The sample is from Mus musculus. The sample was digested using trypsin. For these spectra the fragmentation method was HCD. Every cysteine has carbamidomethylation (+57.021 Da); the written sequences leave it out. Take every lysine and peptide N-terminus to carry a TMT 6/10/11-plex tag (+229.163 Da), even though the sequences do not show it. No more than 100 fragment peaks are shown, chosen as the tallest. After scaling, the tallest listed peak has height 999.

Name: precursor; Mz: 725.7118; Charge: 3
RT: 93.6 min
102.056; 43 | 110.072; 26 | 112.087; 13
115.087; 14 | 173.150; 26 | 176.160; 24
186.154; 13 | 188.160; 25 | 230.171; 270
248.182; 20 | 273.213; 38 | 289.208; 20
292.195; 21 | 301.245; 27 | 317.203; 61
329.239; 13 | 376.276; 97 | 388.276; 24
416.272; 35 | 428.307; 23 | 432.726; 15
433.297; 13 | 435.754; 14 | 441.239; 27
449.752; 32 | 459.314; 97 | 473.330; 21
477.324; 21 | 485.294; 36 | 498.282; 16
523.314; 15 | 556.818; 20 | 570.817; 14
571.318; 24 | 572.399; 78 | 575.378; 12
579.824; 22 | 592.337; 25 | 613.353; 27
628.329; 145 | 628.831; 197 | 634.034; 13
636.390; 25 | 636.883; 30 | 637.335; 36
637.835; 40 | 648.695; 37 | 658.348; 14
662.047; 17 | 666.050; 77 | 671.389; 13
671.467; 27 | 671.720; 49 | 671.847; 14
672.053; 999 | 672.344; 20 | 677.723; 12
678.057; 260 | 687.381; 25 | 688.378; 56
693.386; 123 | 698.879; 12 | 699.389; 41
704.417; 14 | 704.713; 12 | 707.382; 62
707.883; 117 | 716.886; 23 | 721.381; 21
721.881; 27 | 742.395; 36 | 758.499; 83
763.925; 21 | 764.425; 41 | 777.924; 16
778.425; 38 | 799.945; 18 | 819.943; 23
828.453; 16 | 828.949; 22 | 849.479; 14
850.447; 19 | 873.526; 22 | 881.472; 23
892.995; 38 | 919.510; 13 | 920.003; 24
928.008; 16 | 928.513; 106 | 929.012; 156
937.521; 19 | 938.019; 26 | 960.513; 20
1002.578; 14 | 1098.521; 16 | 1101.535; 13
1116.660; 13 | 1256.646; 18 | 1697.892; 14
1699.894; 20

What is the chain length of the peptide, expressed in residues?
It has 14 residues.

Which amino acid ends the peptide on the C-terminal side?
Lysine (K).

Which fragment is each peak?
376.276	y1 +K
523.314	y2 +M(ox)
636.390	y3 +L
937.521	y6 +DSV
317.203	b1 +S
416.272	b2 +V
459.314	y2-CH4SO
572.399	y3-CH4SO
671.467	y4-CH4SO
758.499	y5-CH4SO
873.526	y6-CH4SO
919.510	y6-H2O
485.294	b3-H3PO4
613.353	b4-H3PO4
742.395	b5-H3PO4
449.752	b6-H3PO4++
570.817	b8-H3PO4++
628.329	b9-H3PO4++
671.847	b10-H3PO4++
721.381	b11-H3PO4++
777.924	b12-H3PO4++
289.208	a1
388.276	a2
102.056	Imm-E
112.087	Imm-R-NH3
230.171	cleaved tag
628.831	b9-H3PO4++ M+1
672.344	b10-H3PO4++ M+1
721.881	b11-H3PO4++ M+1

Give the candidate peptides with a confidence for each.
1) SVS(ph)QERLEDSVLM(ox)K (90%)

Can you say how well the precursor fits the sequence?
The calculated m/z comes out at 725.7093, for an error of +3.5 ppm.

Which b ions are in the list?
b1 and b2.

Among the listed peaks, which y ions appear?
y1, y2, y3 and y6.

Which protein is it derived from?
Rho GTPase-activating protein 21 (Arhgap21, Q6DFV3), residues 452 to 465.